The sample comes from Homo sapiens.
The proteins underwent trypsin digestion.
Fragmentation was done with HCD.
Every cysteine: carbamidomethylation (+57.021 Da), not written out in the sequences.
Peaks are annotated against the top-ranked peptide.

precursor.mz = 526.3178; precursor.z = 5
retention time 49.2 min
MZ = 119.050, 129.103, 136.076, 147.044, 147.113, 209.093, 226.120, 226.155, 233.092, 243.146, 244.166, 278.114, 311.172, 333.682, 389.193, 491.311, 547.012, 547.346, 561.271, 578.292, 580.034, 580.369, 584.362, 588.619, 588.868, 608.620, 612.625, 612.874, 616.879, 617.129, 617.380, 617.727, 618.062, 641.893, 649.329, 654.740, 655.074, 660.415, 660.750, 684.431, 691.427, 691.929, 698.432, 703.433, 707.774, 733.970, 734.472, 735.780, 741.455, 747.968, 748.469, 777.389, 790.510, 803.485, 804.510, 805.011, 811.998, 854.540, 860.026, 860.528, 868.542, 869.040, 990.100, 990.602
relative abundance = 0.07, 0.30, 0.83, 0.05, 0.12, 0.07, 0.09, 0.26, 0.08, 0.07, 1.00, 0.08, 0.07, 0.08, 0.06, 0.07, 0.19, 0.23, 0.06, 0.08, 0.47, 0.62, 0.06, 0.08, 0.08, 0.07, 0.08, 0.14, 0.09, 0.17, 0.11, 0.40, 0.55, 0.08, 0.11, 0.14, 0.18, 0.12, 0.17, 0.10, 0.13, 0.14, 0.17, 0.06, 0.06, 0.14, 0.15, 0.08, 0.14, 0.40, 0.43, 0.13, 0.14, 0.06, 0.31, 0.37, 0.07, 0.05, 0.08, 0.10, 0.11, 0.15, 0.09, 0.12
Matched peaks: 147.113 -> y1 +K; 244.166 -> y2 +P; 547.012 -> y14(3+); 580.034 -> y15(3+) +V; 617.727 -> y16(3+) +I; 660.415 -> y17(3+) +Q; 707.774 -> y19(3+) +AA; 741.455 -> y20(3+) +T; 278.114 -> b2 +YN; 578.292 -> b5 +KTA; 649.329 -> b6 +A; 777.389 -> b7 +Q; 129.103 -> y1-H2O; 226.155 -> y2-H2O; 561.271 -> b5-NH3; 136.076 -> Imm-Y; 547.346 -> y14(3+) isotope; 580.369 -> y15(3+) isotope; 618.062 -> y16(3+) isotope; 660.750 -> y17(3+) isotope
ID: YNKTAAQIVLRFNIQRGVVVIPK, probability 90%
Chemical formula: C121H203N35O30
Precursor error: +3.5 ppm
Matched intensity: 52%
Protein: Aldo-keto reductase family 1 member D1 (AKR1D1, P51857)
Precursor neutral mass: 2626.553 Da
Order not fixed by the main ion series: Y1-N2, L10-I21